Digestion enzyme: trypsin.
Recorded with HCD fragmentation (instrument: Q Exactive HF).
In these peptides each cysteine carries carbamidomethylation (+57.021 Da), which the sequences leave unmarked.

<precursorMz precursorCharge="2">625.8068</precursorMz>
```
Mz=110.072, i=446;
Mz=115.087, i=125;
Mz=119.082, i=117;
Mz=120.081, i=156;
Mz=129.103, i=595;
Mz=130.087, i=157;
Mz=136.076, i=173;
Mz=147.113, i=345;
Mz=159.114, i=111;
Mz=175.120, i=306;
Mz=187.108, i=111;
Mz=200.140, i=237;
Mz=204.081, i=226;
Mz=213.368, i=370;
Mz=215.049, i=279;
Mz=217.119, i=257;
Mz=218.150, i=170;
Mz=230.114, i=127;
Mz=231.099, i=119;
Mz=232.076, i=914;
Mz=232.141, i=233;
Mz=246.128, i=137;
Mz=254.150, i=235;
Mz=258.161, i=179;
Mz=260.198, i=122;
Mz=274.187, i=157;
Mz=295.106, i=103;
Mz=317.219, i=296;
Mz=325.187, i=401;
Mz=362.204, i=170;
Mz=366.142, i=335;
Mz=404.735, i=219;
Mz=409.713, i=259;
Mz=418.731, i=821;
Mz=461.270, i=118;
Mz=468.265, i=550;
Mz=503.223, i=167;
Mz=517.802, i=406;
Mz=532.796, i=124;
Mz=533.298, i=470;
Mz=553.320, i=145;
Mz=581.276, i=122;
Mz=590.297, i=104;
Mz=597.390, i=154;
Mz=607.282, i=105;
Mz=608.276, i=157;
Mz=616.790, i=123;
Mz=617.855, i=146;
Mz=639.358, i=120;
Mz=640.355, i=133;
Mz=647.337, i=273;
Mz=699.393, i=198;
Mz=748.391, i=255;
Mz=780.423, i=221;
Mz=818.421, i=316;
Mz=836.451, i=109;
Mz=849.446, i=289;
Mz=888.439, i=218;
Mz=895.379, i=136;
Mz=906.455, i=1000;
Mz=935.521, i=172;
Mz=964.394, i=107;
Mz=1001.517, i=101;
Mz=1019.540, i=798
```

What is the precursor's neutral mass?
Subtract 1.00728 from the m/z and multiply the result by 2: 1249.599 Da.

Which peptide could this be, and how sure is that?
ACLGTTGEVSGAK - 99%

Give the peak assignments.
mz,ion
129.10,y1-H2O
130.09,y1-NH3
147.11,y1
200.14,y2-H2O
204.08,a2
218.15,y2
232.08,b2
362.20,y4
461.27,y5
647.34,y7
748.39,y8
888.44,y10-H2O
906.46,y10
1019.54,y11

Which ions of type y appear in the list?
y1, y2, y4, y5, y7, y8, y10 and y11.

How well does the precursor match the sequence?
The deviation from the calculated m/z of 625.8059 is +1.4 ppm.